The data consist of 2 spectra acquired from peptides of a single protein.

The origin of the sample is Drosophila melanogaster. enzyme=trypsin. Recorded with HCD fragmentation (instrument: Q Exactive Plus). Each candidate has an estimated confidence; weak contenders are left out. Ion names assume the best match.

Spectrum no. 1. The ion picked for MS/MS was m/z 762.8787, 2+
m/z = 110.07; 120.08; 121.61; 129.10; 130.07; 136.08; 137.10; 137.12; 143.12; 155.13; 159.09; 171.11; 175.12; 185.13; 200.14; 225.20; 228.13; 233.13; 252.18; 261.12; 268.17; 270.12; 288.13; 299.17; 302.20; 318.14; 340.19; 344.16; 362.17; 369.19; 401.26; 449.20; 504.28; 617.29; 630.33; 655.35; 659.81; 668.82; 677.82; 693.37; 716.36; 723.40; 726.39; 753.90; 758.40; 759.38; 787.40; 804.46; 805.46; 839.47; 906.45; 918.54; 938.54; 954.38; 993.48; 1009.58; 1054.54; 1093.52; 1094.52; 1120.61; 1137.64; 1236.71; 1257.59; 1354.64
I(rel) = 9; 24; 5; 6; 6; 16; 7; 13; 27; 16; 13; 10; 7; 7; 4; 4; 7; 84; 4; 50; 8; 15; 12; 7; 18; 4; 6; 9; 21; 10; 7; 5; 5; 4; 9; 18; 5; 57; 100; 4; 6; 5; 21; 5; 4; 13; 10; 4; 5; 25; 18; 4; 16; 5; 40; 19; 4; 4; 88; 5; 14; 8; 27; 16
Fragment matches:
m/z 677.82: y11++
m/z 1094.52: y9
m/z 233.13: PY-CO internal
m/z 668.82: y11-H2O++
m/z 261.12: PY internal
m/z 993.48: y8
m/z 143.12: a2
m/z 1257.59: y10
m/z 120.08: imm F
m/z 362.17: PYT internal
m/z 906.45: y7
m/z 302.20: y2
m/z 136.08: imm Y
m/z 1354.64: y11
m/z 155.13: y1
m/z 759.38: y6
m/z 137.12: y1-H2O
m/z 171.11: b2
m/z 630.33: y5
m/z 344.16: PYT-H2O internal
m/z 268.17: b3
m/z 401.26: y3
m/z 449.20: PYTS internal
Peptide call: GLPYTSFENDVFK(+8.01)
Confidence: 99%
Also possible: none close

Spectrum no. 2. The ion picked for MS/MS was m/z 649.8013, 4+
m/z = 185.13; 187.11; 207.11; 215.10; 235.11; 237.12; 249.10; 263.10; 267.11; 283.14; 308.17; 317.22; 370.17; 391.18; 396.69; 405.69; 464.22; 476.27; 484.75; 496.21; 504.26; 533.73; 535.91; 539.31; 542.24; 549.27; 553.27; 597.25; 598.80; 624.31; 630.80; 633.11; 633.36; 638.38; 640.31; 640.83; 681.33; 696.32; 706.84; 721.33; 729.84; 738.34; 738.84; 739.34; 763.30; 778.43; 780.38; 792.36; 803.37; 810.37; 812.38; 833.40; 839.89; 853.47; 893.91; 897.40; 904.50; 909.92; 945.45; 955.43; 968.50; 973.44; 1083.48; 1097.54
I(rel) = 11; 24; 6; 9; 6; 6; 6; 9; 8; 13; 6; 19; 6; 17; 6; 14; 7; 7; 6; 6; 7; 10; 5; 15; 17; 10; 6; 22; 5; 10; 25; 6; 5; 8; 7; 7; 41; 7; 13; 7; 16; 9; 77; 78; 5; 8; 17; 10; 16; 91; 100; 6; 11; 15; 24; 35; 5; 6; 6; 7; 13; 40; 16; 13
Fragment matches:
m/z 812.38: y13++
m/z 810.37: b9
m/z 739.34: b8
m/z 738.84: y12++
m/z 681.33: y11++
m/z 973.44: b10
m/z 630.80: y10++
m/z 893.91: y14++
m/z 780.38: y13-CH4SO++
m/z 803.37: y13-H2O++
m/z 729.84: y12-H2O++
m/z 539.31: y4
m/z 853.47: y7
m/z 405.69: b9++
m/z 706.84: y12-CH4SO++
m/z 1097.54: y9
m/z 968.50: y8
m/z 185.13: y1
m/z 549.27: y9++
m/z 792.36: b9-H2O
m/z 624.31: b7
m/z 263.10: FD internal
m/z 638.38: y5
m/z 721.33: b8-H2O
m/z 955.43: b10-H2O
m/z 308.17: b3
m/z 396.69: b9-H2O++
m/z 207.11: AY-CO internal
m/z 945.45: a10
m/z 370.17: b8++
m/z 235.11: AY internal
m/z 484.75: y8++
m/z 553.27: b6
m/z 904.50: y8-CH4SO
m/z 598.80: y10-CH4SO++
Peptide call: GLHSGTADAYFDTYEDSQVAM(+15.99)K(+8.01)R(+10.01)
Confidence: 99%
Also possible: none close

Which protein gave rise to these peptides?
Glorund, isoform D (glo, A0ACD4DAT6).

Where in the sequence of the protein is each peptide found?
GLPYTSFENDVFK (487-499), GLHSGTADAYFDTYEDSQVAMKR (517-539).

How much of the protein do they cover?
Covered: 36 of 586 residues = 6%.